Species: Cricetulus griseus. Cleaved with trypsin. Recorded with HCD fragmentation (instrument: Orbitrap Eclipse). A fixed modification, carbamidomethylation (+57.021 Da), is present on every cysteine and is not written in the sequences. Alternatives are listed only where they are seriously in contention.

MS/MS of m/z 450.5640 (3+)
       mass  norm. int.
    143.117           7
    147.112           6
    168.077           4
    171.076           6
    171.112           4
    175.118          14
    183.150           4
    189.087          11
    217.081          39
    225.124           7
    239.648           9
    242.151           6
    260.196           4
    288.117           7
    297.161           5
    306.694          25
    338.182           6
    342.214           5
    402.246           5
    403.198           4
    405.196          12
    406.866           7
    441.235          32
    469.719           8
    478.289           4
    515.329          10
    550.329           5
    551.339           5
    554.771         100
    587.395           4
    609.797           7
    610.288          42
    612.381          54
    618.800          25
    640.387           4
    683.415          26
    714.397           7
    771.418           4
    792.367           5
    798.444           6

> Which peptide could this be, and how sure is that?
LQGLESEDRFR 0.99

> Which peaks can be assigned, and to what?
143.117	internal-GL-CO
171.112	internal-GL
175.118	y_1
189.087	internal-ES-CO
217.081	internal-ES
225.124	b_2-NH3
239.648	y_3²⁺
242.151	b_2
297.161	y_4²⁺
405.196	y_6²⁺
469.719	y_7²⁺
478.289	y_3
554.771	y_9²⁺
609.797	y_10-H2O²⁺
610.288	y_10-NH3²⁺
618.800	y_10²⁺
792.367	y_6-NH3

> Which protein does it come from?
thioredoxin-dependent peroxiredoxin (Prdx4, A0A9J7GJH0), residues 38 to 48.